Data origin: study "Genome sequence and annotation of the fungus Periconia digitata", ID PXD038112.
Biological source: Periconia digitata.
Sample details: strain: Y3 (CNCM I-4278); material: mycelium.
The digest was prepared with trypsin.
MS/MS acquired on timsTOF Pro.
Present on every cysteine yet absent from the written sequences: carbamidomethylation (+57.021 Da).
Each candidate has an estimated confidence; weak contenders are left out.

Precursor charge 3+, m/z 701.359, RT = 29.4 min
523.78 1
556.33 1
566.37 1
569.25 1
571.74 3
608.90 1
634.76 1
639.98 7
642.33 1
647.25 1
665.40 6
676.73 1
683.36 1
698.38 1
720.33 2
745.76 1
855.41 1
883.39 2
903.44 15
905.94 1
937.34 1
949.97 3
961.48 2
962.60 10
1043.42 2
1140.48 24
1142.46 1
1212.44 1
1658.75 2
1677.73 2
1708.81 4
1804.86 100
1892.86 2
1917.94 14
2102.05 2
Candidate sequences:
#1 ALIPTKPLGAPCYDSQWGK (good, 90%)
Modified residues: only the fixed ones
Chemical formula: C96H148N24O27S
Intensity explained: 61%
Bonds covered: 7 of 18
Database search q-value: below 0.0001
Taxon: Periconia digitata
Observed mass: 2101.055 Da
What each peak is: b13-NH3++ = 683.36 | y6 = 720.33 | y7 = 883.39 | b17++ = 949.97 | b10 = 962.60 | y8 = 1043.42 | y16 = 1804.86 | y17 = 1917.94